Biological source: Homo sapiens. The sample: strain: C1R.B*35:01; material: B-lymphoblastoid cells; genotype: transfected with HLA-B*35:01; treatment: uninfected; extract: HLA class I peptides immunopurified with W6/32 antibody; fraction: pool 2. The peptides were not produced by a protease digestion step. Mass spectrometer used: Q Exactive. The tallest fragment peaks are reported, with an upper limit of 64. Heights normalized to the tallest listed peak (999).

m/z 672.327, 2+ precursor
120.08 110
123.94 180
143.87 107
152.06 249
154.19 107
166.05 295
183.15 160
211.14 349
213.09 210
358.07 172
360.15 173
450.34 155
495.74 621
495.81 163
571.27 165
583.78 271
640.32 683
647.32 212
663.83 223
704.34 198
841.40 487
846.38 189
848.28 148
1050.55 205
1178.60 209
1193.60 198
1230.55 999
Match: LPYEHGPKGAQM[Oxidation] [near certain]
Elemental formula: C59H90N16O18S | Theoretical neutral mass: 1342.6340 Da | Bond coverage: 6 of 11 | Source protein: Protein O-GlcNAcase (OGA, O60502) | Protein positions: 567-578 | Protein's organism: Homo sapiens | Residues whose order the peaks leave open: Y3-E4, P7-Q11
Annotation: y1 (166.05), y6 (647.32), y7 (704.34), y8 (841.40), y11 (1230.55), b2 (211.14), b11 (1178.60), a2 (183.15), prec-CH4SO^2+ (640.32)